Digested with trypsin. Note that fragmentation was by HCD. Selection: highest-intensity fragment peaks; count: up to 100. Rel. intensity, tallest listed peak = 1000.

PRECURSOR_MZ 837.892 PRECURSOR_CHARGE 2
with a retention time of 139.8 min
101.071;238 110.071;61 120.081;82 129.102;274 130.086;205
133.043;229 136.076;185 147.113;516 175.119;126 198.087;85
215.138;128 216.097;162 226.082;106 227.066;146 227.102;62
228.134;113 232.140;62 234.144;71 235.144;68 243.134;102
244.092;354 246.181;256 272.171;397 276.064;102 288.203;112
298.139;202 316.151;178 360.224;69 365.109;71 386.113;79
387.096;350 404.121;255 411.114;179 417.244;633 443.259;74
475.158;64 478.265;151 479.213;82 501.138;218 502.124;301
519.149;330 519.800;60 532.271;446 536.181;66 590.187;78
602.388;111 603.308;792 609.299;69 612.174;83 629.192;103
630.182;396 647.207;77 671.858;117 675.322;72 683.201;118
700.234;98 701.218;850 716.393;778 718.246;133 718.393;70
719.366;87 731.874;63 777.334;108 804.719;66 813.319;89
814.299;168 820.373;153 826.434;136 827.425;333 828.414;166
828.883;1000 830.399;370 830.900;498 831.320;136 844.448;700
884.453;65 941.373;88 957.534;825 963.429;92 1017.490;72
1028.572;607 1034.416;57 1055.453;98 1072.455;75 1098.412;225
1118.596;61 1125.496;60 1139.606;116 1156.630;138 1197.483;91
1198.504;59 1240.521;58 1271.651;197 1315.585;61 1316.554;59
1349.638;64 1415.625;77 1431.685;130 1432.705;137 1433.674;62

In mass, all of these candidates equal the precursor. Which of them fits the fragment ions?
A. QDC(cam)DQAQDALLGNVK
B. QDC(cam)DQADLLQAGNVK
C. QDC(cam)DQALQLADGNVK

C fits best. The b and y ions that match come to 14 for A, 14 for B and 19 for C.

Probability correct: 99%
Ion assignments: 147.113 y1, 246.181 y2, 360.224 y3, 417.244 y4, 532.271 y5, 603.308 y6, 716.393 y7, 844.448 y8, 957.534 y9, 1028.572 y10, 1156.630 y11, 1271.651 y12, 1431.685 y13, 244.092 b2, 404.121 b3, 519.149 b4, 647.207 b5, 718.246 b6, 831.320 b7, 129.102 y1-H2O, 130.086 y1-NH3, 826.434 y8-H2O, 827.425 y8-NH3, 1139.606 y11-NH3, 226.082 b2-H2O, 227.066 b2-NH3, 386.113 b3-H2O, 387.096 b3-NH3, 501.138 b4-H2O, 502.124 b4-NH3, 629.192 b5-H2O, 630.182 b5-NH3, 700.234 b6-H2O, 701.218 b6-NH3, 813.319 b7-H2O, 814.299 b7-NH3, 941.373 b8-H2O, 1125.496 b10-H2O, 1240.521 b11-H2O, 101.071 a1, 216.097 a2, 828.883 precursor-H2O(2+), 276.064 DC(cam) internal, 475.158 C(cam)DQA internal, 133.043 imm(C(cam))